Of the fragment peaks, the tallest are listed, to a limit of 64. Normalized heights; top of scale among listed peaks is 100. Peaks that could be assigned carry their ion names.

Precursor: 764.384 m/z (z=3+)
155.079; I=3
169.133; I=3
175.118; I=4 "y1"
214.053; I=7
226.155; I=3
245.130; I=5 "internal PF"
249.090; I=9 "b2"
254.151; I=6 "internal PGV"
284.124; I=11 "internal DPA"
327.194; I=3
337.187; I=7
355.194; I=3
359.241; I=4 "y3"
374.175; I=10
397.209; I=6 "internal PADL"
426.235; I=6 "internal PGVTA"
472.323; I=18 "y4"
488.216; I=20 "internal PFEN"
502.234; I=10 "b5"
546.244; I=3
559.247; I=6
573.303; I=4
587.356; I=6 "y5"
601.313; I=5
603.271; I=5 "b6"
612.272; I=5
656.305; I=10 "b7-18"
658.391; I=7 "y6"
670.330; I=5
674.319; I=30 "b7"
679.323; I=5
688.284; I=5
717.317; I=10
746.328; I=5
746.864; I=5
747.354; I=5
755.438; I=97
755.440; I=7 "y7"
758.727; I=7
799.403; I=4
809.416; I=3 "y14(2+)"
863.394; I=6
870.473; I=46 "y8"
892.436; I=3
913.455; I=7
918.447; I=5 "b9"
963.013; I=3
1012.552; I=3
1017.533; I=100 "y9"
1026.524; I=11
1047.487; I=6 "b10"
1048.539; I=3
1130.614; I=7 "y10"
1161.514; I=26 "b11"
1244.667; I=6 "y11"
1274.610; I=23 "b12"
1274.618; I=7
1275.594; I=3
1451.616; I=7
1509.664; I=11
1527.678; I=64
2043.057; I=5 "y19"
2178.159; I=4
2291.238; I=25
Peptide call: TM[+15.9949]PGVTAPFENIFDPADLLAR
Conf.: 99%
Modifications: oxidation on M2
Formula: C103H159N25O32S
Bonds covered: 15 of 20
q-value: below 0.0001
Precursor neutral mass: 2290.130 Da

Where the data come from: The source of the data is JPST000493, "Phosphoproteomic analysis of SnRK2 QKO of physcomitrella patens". The sample: organism: Physcomitrella patens. Protease used: trypsin. The spectra were recorded on TripleTOF 5600.